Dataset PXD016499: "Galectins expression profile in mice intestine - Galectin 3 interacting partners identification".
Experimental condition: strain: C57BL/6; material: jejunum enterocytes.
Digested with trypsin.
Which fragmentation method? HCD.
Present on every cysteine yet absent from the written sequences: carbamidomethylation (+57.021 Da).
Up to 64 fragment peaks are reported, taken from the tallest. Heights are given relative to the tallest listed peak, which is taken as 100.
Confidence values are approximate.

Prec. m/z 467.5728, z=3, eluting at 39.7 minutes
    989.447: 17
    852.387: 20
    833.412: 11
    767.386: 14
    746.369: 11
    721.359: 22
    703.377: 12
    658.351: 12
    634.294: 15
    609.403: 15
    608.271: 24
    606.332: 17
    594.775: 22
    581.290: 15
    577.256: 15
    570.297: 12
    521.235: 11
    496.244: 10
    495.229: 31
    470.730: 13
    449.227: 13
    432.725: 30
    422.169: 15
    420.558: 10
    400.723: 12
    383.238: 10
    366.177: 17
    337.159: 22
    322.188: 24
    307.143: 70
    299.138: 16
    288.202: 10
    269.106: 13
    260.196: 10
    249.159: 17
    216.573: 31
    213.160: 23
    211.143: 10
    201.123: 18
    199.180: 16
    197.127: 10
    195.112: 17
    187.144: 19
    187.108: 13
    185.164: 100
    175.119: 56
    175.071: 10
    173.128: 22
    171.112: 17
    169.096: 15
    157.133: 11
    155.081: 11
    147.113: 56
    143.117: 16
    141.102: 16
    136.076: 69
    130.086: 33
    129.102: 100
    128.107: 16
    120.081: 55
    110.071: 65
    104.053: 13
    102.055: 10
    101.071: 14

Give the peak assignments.
147.113 → y1 +K
307.143 → y2 +C
422.169 → y3 +D
521.235 → y4 +V
608.271 → y5 +S
721.359 → y6 +L
852.387 → y7 +M
989.447 → y8 +H
495.229 → y8++
594.775 → y10++ +AQ
213.160 → b2 +VI
129.102 → y1-H2O
130.086 → y1-NH3
185.164 → a2
337.159 → internal AQH
101.071 → imm Q
104.053 → imm M
110.071 → imm H

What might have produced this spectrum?
VIAQHMLSVDCK
Conf.: almost certain